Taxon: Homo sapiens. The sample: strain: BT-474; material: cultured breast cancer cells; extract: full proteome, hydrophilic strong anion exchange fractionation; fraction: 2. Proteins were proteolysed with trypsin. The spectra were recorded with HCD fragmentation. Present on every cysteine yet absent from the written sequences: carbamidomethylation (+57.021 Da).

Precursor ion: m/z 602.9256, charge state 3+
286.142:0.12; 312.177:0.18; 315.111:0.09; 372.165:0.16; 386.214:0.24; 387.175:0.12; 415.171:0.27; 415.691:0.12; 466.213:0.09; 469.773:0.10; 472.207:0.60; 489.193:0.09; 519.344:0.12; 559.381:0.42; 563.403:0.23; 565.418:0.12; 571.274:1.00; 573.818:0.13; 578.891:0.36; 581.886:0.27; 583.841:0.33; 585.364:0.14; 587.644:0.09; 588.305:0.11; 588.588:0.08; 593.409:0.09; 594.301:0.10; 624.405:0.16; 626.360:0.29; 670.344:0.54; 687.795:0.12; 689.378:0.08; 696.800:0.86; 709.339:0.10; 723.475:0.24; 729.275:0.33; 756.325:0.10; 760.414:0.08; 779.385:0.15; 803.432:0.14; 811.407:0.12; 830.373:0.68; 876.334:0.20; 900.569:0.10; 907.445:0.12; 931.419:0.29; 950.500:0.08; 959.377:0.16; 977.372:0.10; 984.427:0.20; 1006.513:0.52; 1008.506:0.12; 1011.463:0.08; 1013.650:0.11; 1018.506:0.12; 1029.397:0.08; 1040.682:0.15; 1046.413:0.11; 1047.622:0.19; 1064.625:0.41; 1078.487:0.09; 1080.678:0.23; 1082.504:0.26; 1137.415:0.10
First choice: [Carbamyl]-AYHPGCFTCVVCHR
Probability: 99%
PTMs: carbamylation on the N-terminus
Chemical formula: C76H111N25O21S3
Mass error: +0.1 ppm
Cleavages seen: 8 of 13
Source protein: Thyroid receptor-interacting protein 6 (TRIP6, Q15654)
Location: 357-370
Species: Homo sapiens
Neutral mass: 1805.755 Da
Order not shown by the fragments: A1-H3, P4-C6, H13-R14
Marked peaks:
312.177: y2
472.207: y3
571.274: y4
286.142: y4^2
670.344: y5
830.373: y6
415.691: y6^2
931.419: y7
466.213: y7^2
1078.487: y8
696.800: y11^2
415.171: b3
729.275: b6
1137.415: b9
687.795: y11-18^2
756.325: y12-18^2
959.377: b8-18
387.175: a3
315.111: internal PGC